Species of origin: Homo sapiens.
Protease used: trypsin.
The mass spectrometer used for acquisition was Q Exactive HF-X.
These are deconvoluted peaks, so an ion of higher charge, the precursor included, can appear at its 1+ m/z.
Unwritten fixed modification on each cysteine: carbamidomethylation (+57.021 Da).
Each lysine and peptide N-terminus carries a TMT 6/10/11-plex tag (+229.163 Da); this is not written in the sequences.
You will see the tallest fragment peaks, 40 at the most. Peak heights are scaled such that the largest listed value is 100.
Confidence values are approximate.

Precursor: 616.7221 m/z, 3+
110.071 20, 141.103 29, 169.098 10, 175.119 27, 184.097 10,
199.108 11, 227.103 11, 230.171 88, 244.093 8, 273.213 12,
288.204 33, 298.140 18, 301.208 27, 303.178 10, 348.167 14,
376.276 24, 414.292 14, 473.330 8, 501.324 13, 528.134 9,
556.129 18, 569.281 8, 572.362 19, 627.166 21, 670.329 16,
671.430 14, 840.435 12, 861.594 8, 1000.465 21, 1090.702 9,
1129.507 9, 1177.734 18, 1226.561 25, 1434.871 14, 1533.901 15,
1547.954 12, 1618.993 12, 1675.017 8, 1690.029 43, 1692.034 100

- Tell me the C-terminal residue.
  K, lysine.

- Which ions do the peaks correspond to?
  230.171 (whole tag); 273.213 (a1); 301.208 (b1); 376.276 (y1); 414.292 (b2); 473.330 (a3); 501.324 (b3); 572.362 (b4); 671.430 (b5); 861.594 (y3); 1090.702 (y5); 1177.734 (y6); 1434.871 (y9); 1547.954 (y10)

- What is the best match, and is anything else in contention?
  ALSAVSTQQKK (prob. 0.99)

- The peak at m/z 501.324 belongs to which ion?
  At m/z 501.324 the ion is b3, which denotes the first 3 residues (ALS), charge 1+.

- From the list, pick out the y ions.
  y1, y3, y5, y6, y9 and y10.